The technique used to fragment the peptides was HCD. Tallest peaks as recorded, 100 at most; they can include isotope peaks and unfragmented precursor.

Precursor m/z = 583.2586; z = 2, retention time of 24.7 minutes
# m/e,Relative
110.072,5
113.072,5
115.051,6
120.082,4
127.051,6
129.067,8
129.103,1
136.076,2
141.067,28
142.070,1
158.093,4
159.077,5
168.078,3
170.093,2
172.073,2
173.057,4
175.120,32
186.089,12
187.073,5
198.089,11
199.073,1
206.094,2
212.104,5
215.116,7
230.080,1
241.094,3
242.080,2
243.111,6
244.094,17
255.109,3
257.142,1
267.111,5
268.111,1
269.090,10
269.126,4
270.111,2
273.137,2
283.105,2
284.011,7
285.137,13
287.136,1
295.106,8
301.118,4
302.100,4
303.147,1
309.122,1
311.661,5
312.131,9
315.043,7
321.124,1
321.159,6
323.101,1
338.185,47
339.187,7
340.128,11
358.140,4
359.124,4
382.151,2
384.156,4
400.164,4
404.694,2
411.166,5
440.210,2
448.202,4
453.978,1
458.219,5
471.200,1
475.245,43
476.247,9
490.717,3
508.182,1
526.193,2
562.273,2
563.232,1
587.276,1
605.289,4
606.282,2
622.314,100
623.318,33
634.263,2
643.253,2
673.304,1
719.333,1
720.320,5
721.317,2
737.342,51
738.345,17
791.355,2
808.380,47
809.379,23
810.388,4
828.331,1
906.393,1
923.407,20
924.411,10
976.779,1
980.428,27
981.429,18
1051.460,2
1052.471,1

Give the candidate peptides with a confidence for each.
GGAGDADFHYR
Est. probability: 99%

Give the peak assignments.
175.120 -> y1, 338.185 -> y2, 475.245 -> y3, 622.314 -> y4, 737.342 -> y5, 808.380 -> y6, 404.694 -> y6^2, 923.407 -> y7, 980.428 -> y8, 490.717 -> y8^2, 1051.460 -> y9, 115.051 -> b2, 186.089 -> b3, 243.111 -> b4, 358.140 -> b5, 828.331 -> b9, 321.159 -> y2-NH3, 458.219 -> y3-NH3, 605.289 -> y4-NH3, 719.333 -> y5-H2O, 720.320 -> y5-NH3, 791.355 -> y6-NH3, 168.078 -> b3-H2O, 340.128 -> b5-H2O, 411.166 -> b6-H2O, 526.193 -> b7-H2O, 158.093 -> a3, 215.116 -> a4, 129.067 -> int GA, 159.077 -> int DA-CO, 173.057 -> int GD, 187.073 -> int DA, 244.094 -> int AGD, 257.142 -> int FH-CO, 285.137 -> int FH, 301.118 -> int GAGD, 302.100 -> int DAD, 359.124 -> int GDAD, 400.164 -> int DFH, 448.202 -> int FHY, 471.200 -> int ADFH, 563.232 -> int DFHY, 110.072 -> Imm-H, 120.082 -> Imm-F, 136.076 -> Imm-Y, 339.187 -> y2 iso1, 476.247 -> y3 iso1, 623.318 -> y4 iso1, 738.345 -> y5 iso1, 809.379 -> y6 iso1, 810.388 -> y6 iso2, 924.411 -> y7 iso1, 981.429 -> y8 iso1, 1052.471 -> y9 iso1

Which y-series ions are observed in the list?
y1, y2, y3, y4, y5, y6, y7, y8 and y9.

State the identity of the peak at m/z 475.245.
mz=475.245; ion=y3; description=the last 3 residues (HYR), charge 1+

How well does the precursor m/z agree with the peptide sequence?
m/z (calc) = 583.2547; error = +6.7 ppm.